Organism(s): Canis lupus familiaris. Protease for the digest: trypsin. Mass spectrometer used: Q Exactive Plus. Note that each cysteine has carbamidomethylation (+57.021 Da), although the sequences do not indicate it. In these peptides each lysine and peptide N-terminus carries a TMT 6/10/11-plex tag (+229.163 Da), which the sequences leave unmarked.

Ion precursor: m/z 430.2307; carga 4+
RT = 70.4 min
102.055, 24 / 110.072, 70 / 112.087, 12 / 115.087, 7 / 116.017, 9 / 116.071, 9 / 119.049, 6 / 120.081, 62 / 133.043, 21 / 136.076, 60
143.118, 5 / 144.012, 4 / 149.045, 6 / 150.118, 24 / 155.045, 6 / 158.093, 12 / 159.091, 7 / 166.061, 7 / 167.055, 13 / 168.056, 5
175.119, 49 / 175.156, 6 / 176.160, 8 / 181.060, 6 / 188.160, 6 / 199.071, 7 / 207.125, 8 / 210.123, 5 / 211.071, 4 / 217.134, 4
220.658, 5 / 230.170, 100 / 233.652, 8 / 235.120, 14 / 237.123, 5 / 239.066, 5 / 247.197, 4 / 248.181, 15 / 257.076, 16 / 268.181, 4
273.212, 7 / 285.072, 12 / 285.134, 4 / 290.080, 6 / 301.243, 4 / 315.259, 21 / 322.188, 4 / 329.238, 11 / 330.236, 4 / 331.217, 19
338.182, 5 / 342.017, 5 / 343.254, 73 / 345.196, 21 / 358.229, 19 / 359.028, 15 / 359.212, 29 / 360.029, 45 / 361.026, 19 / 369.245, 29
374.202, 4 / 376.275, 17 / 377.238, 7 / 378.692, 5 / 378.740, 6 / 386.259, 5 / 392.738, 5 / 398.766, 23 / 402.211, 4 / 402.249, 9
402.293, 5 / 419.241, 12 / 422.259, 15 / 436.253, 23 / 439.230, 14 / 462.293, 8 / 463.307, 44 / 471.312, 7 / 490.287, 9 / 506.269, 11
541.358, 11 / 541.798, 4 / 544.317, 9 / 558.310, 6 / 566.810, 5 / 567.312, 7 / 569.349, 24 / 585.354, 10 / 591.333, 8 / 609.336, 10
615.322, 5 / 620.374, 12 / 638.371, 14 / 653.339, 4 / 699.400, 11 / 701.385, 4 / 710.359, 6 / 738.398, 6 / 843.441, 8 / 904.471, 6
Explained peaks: y1 = 175.12; y2 = 338.18; y3 = 439.23; y5 = 609.34; y7 = 843.44; b2 = 490.29; b3 = 591.33; b4 = 738.40; y1-NH3 = 158.09; a2 = 462.29; internal PHGIT = 506.27; imm. H = 110.07; imm. R-NH3 = 112.09; imm. F = 120.08; imm. Y = 136.08; intact tag = 230.17
ID: PYTFHPHGITYR
Certainty: 80%